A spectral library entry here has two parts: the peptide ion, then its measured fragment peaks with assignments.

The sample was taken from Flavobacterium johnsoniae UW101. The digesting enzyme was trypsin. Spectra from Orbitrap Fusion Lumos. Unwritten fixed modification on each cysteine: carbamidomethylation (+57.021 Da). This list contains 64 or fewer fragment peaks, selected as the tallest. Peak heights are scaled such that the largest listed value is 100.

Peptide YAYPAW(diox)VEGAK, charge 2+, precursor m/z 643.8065
119.049=1.1
129.102=3.7 y1-H2O
136.076=100.0 immonium Y
141.102=4.0 int PA-CO
147.113=5.8 y1
169.097=8.5 int PA
173.071=1.2
185.128=3.3
186.124=2.5
199.107=1.1
207.113=38.4 a2
216.097=1.4
217.135=1.1
218.150=1.1 y2
227.102=1.6
233.128=3.6 int YP-CO
235.108=52.3 b2
261.123=4.4 int YP
275.171=6.7 y3
290.113=1.9 int AW(diox)
316.169=1.9
318.145=5.1 int W(diox)V
325.155=1.2
328.152=1.4
332.161=3.9 int AYP
353.150=3.9
359.173=1.2
369.156=3.5
386.203=3.0 y4-H2O
387.167=9.3 int PAW(diox)
398.172=2.6 b3
404.214=9.6 y4
436.220=10.0 y8-H2O^2
445.225=21.9 y8^2
447.223=1.2
486.235=8.4 int PAW(diox)V
503.283=25.7 y5
517.752=1.9 y9-H2O^2
526.756=7.4 y9^2
541.262=1.3
550.229=2.9 int YPAW(diox)
558.288=1.2
597.267=1.4
609.285=2.5
615.276=3.2 int PAW(diox)VE
649.298=1.2
703.341=5.2 y6-H2O
715.339=1.1
721.351=10.6 y6
725.326=2.5
743.333=2.3
772.346=4.1
774.379=4.4 y7-H2O
792.388=19.4 y7
859.377=8.0
871.430=12.4 y8-H2O
889.441=98.8 y8
972.463=5.0
1034.494=2.5 y9-H2O
1052.503=18.9 y9
1059.483=1.5
1103.503=4.2
1123.538=6.0 y10
1174.533=2.8
Assignment confidence: probable, 90%

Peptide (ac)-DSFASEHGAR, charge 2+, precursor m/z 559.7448
110.071=6.8 immonium H
120.080=34.3 immonium F
129.102=6.3
130.049=6.7 a1
147.112=2.6
157.060=4.2
170.342=1.8
175.118=7.0 y1
178.666=1.6
181.060=1.7
191.118=2.7
193.743=1.6
199.071=8.8
199.180=4.1
200.139=2.7
207.112=7.4 int SF-CO
209.055=5.7
217.081=21.8 a2
219.084=1.8
220.621=5.0
227.066=24.7 b2-H2O
235.107=3.7 int SF
245.076=28.1 b2
246.155=3.0 y2
258.107=2.0
281.614=1.9
303.177=14.0 y3
316.304=1.8
328.128=5.0
328.659=8.8 y6^2
342.307=1.8
346.139=9.2
356.123=9.0
364.150=7.7 a3
364.177=14.1 y7^2
374.134=19.1 b3-H2O
392.144=10.1 b3
421.400=1.8
423.205=2.2 y4-NH3
437.711=9.5 y8^2
440.236=28.0 y4
445.171=3.1 b4-H2O
463.181=3.9 b4
481.228=6.9 y9^2
550.741=8.2 precursor-H2O^2
569.277=16.4 y5
575.591=2.2
621.615=2.1
638.299=2.8 y6-H2O
656.310=67.1 y6
698.382=2.7
709.340=4.4 y7-H2O
710.319=4.0 y7-NH3
727.346=100.0 y7
755.403=5.7
762.379=4.4
799.013=2.0
819.399=3.1
825.172=2.1
874.414=46.0 y8
893.404=2.4
915.412=2.4
961.444=4.6 y9
1098.057=1.9
Assignment confidence: probable, 85%

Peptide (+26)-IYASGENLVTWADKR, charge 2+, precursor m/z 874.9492
158.093=1.1 y1-NH3
162.091=39.1
175.118=12.9 y1
183.504=1.0
204.138=4.7
233.128=2.8
247.180=2.5
249.158=2.4
261.122=2.2
274.103=2.0 int SGE
275.175=100.0 a2
286.186=2.0 y2-NH3
301.112=1.5 int GEN
303.170=45.0 b2
303.213=52.8 y2
314.426=1.2
354.816=1.3
374.207=23.3 b3
388.145=2.8 int SGEN
404.400=1.1
418.240=3.9 y3
443.228=1.7 b4-H2O
459.183=2.9
461.238=4.6 b4
489.277=4.8 y4
500.249=5.5 b5-H2O
501.230=3.6
501.599=1.2
518.261=2.6 b5
527.248=1.6
619.301=1.2
629.292=1.5 b6-H2O
647.299=2.9 b6
658.326=2.0 y5-NH3
675.356=7.5 y5
726.590=1.4
733.357=1.4
737.372=1.3
759.377=1.9 y6-NH3
761.344=6.9 b7
776.404=23.7 y6
802.417=1.8
809.901=1.3
858.449=1.3 y7-NH3
901.487=2.1
988.555=10.3 y8
1085.569=2.9 y9-NH3
1102.597=16.7 y9
1213.630=1.6 y10-H2O
1231.639=7.0 y10
1271.627=2.5 y11-NH3
1288.661=21.4 y11
1357.689=2.2 y12-H2O
1358.673=5.0 y12-NH3
1375.692=30.1 y12
1428.716=3.7 y13-H2O
1429.706=7.5 y13-NH3
1446.728=48.5 y13
1609.796=1.5 y14
1610.799=2.4 y14 M+1
Assignment confidence: probable, 85%